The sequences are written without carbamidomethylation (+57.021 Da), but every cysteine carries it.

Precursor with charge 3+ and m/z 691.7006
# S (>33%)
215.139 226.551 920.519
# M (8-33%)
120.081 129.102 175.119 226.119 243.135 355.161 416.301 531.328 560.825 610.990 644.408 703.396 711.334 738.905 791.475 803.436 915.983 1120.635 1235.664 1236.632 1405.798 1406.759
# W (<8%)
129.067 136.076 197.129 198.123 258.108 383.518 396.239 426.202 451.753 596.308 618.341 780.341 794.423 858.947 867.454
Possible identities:
1) EIPQEAGLDSIEFLDKIR, almost certain, 99%
PTMs: none
Calculated monoisotopic mass: 2072.0790 Da
Precursor mass error: +0.5 ppm
Matched intensity: 72%
Backbone bonds with an ion: 13 of 17
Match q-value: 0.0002
From protein: Succinate dehydrogenase [ubiquinone] flavoprotein subunit, mitochondrial (FOMPIDRAFT_1024584, S8E591)
Precursor neutral mass: 2072.080 Da
Peak annotations: {"120.081": "imm F", "129.067": "internal-AG", "175.119": "y1+", "198.123": "internal-PQ-CO", "215.139": "a2+", "226.119": "internal-PQ", "243.135": "b2+", "258.108": "internal-QE", "355.161": "internal-PQE", "396.239": "y6++", "416.301": "y3+", "426.202": "internal-PQEA", "451.753": "y7-H2O++", "531.328": "y4+", "560.825": "y9++", "596.308": "internal-PQEAGL", "610.990": "y16+++", "618.341": "y10++", "644.408": "y5+", "703.396": "y12++", "738.905": "y13++", "791.475": "y6+", "794.423": "y14-H2O++", "803.436": "y14++", "858.947": "y15-NH3++", "867.454": "y15++", "915.983": "y16++", "920.519": "y7+", "1120.635": "y9+", "1235.664": "y10+"}

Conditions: Biological source: Fomitopsis pinicola. Peptides were generated by digestion with trypsin. Acquisition instrument: Orbitrap Exploris 480.